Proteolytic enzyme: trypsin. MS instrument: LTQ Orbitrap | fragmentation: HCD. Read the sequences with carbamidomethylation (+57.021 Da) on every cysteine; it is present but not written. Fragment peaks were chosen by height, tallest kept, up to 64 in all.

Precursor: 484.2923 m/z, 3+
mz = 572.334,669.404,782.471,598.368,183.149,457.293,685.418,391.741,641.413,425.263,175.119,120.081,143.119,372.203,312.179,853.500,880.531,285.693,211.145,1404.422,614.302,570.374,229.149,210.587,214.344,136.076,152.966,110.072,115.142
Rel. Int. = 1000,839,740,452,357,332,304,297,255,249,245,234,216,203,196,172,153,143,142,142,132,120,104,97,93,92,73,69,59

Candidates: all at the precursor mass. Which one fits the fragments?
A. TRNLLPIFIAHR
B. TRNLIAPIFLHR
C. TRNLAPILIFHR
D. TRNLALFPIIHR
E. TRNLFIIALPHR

TRNLIAPIFLHR, labeled B.

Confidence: 99%
Fragment assignments:
m/z 572.334: y4
m/z 669.404: b6
m/z 782.471: y6
m/z 598.368: b5
m/z 183.149: internal-PI-28
m/z 685.418: y5
m/z 391.741: y6^2+
m/z 641.413: a6
m/z 425.263: y3
m/z 175.119: y1
m/z 120.081: imm(F)
m/z 372.203: b3
m/z 312.179: y2
m/z 853.500: y7
m/z 211.145: internal-PI
m/z 570.374: a5
m/z 110.072: imm(H)